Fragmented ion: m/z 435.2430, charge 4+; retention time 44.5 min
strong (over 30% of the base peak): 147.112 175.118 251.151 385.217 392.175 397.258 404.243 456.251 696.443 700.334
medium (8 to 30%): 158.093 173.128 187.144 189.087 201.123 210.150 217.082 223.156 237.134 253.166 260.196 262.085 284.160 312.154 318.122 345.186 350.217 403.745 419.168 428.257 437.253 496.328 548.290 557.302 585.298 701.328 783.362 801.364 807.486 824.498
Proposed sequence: LRDAEDTLQSLVHIK [almost certain]
Chemical formula: C75H128N22O25
Monoisotopic mass: 1736.9421 Da
Precursor error: +0.5 ppm
Matched intensity: 65%
Backbone bonds with an ion: 11 of 14
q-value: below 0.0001
Source protein: Tektin-3 (TEKT3, Q9BXF9)
Residues: 438-452
Taxon: Homo sapiens
Precursor neutral mass: 1736.943 Da
Stretches of unproven order: L1-D3, S10-L11
Interpreted peaks: 147.112 -> y1 | 260.196 -> y2 | 397.258 -> y3 | 496.328 -> y4 | 696.443 -> y6 | 824.498 -> y7 | 385.217 -> b3 | 456.251 -> b4 | 585.298 -> b5 | 700.334 -> b6 | 801.364 -> b7 | 807.486 -> y7-NH3 | 403.745 -> y7-H2O(2+) | 404.243 -> y7-NH3(2+) | 253.166 -> b2-NH3 | 783.362 -> b7-H2O | 428.257 -> a4 | 557.302 -> a5 | 173.128 -> internal SL-CO | 189.087 -> internal DT-CO | 201.123 -> internal SL | 217.082 -> internal DT | 223.156 -> internal HI-CO | 237.134 -> internal VH | 251.151 -> internal HI | 350.217 -> internal LVH | 437.253 -> internal SLVH

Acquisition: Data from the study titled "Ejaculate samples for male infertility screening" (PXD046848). The material is from Homo sapiens. Experimental condition: material: spermatozoa; clinical group: healthy normozoospermic fertile. Digestion protease: trypsin. The instrument used was Q Exactive HF.